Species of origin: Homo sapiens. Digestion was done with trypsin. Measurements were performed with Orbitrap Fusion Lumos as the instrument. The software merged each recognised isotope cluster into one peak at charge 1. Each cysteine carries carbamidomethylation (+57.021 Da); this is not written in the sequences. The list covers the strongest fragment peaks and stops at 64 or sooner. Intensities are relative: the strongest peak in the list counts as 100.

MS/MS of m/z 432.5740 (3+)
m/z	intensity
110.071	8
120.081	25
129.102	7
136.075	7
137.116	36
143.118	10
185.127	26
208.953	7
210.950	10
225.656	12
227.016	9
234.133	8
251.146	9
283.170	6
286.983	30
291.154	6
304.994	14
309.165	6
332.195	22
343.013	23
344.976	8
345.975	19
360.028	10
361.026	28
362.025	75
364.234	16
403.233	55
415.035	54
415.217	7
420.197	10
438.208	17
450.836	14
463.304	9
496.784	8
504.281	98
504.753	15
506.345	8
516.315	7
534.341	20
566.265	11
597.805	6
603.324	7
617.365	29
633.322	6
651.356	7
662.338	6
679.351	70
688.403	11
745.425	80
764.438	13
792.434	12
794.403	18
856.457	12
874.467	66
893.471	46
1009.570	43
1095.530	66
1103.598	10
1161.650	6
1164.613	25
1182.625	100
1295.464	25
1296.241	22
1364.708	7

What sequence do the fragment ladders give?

For precursor m/z 432.5740 and charge 3+: neutral mass 1294.700 Da.

y ladder as read from the C-terminus, with water plus a proton (19.018) as the base:
y1 185.127: +166.109 = R(+10.01)
y2 332.195: +147.068 = F
y3 403.233: +71.038 = A
y4 504.281: +101.048 = T
y5 617.365: +113.084 = L/I
y6 688.403: +71.038 = A
y7 745.425: +57.022 = G
y8 874.467: +129.042 = E
y? 1182.625: +308.158 = a gap of unknown composition
The gap from the last y ion to the whole peptide (MH+) is 113.08, which corresponds to L/I

Here is the b series, read from the N-terminus and starting from a proton (1.007):
b? 679.351: +678.344 = a gap of unknown composition
b? 792.434: +113.083 = L/I

Sequence with mass gaps: L[gap 308.158]EGALTAFR[+10.0083]. L = Leu or Ile.

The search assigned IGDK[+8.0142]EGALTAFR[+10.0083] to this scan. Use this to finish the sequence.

308.158 = GDK[+8.0142] (calculated 308.158)
Peptide mass: 1294.700 Da (calculated).

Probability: 0.99
Assignments:
120.081 immonium F
143.118 a2
185.127 y1
309.165 int GDK[+8.0142]
332.195 y2
403.233 y3
438.208 int GDK[+8.0142]E
496.784 y9-H2O++
504.281 y4
617.365 y5
651.356 a7
679.351 b7
688.403 y6
745.425 y7
764.438 a8
792.434 b8
856.457 y8-H2O
874.467 y8
1164.613 y11-H2O
1182.625 y11